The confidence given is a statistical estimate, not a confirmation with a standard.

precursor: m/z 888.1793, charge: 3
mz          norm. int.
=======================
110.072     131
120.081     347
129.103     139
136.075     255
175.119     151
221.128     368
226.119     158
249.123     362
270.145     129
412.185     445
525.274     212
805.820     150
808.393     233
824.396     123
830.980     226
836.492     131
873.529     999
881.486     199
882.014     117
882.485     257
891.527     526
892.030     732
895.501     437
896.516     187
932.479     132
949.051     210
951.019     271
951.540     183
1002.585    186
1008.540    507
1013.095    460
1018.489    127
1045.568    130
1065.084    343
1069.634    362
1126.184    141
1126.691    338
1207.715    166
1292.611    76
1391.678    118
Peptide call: TFYLIKDIRFLLHEPIVNKFR
Est. probability: 90%
Modified residues: none
Theoretical neutral mass: 2661.5159 Da
Precursor mass error: +0.1 ppm
Share of listed intensity explained: 67%
Source protein: Pescadillo homolog (PES1, O00541)
Protein positions: 63-83
Measured neutral mass: 2661.516 Da
Residues whose order the peaks leave open: T1-F2, I8-H13, P15-F20
Peak identities: y7 (873.529) | y14++ isotope (892.030) | y14++ (891.527) | y16++ (1013.095) | b3 (412.185) | b14++ (895.501) | a2 (221.128) | b2 (249.123) | y17++ (1069.634) | F immonium (120.081) | y18++ isotope (1126.691) | Y immonium (136.075) | b13++ (830.980) | b4 (525.274) | y15++ (949.051) | b7 (881.486) | y8 (1002.585) | y19++ (1207.715) | y1 (175.119) | y18++ (1126.184) | H immonium (110.072)

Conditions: Sample organism: Homo sapiens. enzyme=trypsin. Ions fragmented via HCD.